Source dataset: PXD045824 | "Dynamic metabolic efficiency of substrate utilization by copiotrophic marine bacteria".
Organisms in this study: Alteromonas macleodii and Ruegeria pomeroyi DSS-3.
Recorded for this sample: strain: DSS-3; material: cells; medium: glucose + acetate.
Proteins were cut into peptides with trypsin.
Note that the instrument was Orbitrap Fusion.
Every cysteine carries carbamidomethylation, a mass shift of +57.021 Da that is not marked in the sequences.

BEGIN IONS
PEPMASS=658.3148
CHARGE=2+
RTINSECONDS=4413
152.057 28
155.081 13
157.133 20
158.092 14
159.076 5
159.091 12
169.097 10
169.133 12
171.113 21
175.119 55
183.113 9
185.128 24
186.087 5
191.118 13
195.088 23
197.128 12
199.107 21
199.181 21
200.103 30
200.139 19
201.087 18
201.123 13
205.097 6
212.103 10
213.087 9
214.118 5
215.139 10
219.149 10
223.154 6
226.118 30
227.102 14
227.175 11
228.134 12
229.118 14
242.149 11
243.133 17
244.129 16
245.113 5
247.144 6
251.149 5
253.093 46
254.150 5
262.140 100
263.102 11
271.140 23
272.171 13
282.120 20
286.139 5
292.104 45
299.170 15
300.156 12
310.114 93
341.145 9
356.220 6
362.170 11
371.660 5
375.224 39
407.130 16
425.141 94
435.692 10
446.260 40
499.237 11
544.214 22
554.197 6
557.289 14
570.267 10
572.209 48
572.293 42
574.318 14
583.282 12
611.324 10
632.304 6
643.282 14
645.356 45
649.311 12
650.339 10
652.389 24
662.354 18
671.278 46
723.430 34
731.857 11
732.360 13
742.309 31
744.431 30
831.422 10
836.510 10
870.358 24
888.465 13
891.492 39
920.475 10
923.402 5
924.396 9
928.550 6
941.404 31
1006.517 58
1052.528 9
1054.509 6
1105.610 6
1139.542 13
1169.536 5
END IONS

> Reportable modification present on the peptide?
No, there is none to report.

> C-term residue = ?
The residue is lysine (K).

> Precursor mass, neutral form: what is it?
1314.615 Da, where the mass equals 2 times (m/z − 1.00728).

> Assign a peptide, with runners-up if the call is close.
DGHDFVAQALDK
Certainty: firm

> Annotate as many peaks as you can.
262.140 -> y2 | 375.224 -> y3 | 446.260 -> y4 | 574.318 -> y5 | 645.356 -> y6 | 744.431 -> y7 | 891.492 -> y8 | 1006.517 -> y9 | 572.293 -> y10^2 | 310.114 -> b3 | 425.141 -> b4 | 572.209 -> b5 | 671.278 -> b6 | 742.309 -> b7 | 371.660 -> b7^2 | 435.692 -> b8^2 | 941.404 -> b9 | 244.129 -> y2-18 | 245.113 -> y2-17 | 557.289 -> y5-17 | 292.104 -> b3-18 | 407.130 -> b4-18 | 554.197 -> b5-18 | 923.402 -> b9-18 | 282.120 -> a3 | 544.214 -> a5 | 643.282 -> a6 | 649.311 -> precursor-18^2 | 157.133 -> int. AL-28 | 171.113 -> int. VA | 185.128 -> int. AL | 195.088 -> int. GH | 200.103 -> int. AQ | 201.123 -> int. LD-28 | 219.149 -> int. FV-28 | 229.118 -> int. LD | 247.144 -> int. FV | 253.093 -> int. HD | 263.102 -> int. DF | 271.140 -> int. AQA | 299.170 -> int. VAQ | 300.156 -> int. ALD | 362.170 -> int. DFV

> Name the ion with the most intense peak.
That's y2 at m/z 262.140, in other words the last 2 residues (DK), charge 1+.